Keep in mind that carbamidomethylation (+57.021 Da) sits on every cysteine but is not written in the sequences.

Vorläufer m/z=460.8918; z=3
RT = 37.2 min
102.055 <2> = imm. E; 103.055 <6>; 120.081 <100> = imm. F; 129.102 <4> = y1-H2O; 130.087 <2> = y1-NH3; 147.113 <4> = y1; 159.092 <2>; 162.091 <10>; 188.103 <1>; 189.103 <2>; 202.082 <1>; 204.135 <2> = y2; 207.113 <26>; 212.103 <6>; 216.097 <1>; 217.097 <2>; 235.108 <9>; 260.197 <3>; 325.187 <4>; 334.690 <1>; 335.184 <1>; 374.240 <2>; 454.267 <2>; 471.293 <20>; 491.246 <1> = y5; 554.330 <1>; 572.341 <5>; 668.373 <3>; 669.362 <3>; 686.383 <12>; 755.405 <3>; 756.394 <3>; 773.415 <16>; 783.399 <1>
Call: KINFEEEGTEGK, good
Modifications: none; Formula: C59H93N15O23; Theoretical neutral mass: 1379.6569 Da; Precursor error: -2.4 ppm; Matched intensity: 44%; Bond coverage: 3 of 11; Protein match: beta-fructofuranosidase (PBR_2403, D8DUL0); Precursor neutral mass: 1379.654 Da
Probable second peptide in the scan: FSNTPNLK (2+), giving b2 = 235.11, y2 = 260.20, y3 = 374.24, y4 = 471.29, y5 = 572.34, y6 = 686.38, y7 = 773.42

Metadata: Sample: Segatella baroniae B14. Sample details: strain: B14; material: cells; medium: M2-B. Proteolysis: trypsin. Instrument = Q Exactive HF; fragmentation = HCD.